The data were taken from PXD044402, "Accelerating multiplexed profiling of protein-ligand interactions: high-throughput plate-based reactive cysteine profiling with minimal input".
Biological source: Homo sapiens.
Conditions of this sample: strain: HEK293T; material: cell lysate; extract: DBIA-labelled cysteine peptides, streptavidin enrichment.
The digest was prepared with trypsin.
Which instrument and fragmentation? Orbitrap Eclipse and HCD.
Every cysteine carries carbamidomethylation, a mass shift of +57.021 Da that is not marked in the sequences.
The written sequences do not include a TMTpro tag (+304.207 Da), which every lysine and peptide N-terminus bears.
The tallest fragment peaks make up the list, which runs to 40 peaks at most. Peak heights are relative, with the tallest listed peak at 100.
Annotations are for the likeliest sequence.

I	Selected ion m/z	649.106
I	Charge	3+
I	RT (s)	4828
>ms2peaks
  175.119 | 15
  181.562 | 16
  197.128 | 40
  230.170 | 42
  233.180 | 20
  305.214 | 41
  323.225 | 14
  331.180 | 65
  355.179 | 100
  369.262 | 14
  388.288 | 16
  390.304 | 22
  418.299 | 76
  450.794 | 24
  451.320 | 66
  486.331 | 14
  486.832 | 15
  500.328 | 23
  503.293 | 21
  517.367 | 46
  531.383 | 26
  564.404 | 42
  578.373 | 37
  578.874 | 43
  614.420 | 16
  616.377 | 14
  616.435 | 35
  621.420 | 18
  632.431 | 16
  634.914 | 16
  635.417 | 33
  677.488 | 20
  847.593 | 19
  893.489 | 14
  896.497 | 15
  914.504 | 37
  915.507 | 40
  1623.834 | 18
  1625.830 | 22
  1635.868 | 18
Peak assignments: 305.214 [cleaved tag] | 369.262 [b1++] | 450.794 [b2++] | 451.320 [y1+] | 500.328 [b3++] | 564.404 [y2+] | 578.373 [b5++] | 578.874 [b5++ M+1] | 634.914 [b6++] | 677.488 [y3+] | 847.593 [y5+]
Potential peptides:
#1 KYVVGLIIK	99%
Modified residues: only the fixed ones
Theoretical neutral mass: 1944.2957 Da
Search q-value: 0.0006
Protein: Exportin-1 (XPO1, O14980)
Taxon: Homo sapiens
Residues the ladder does not order: none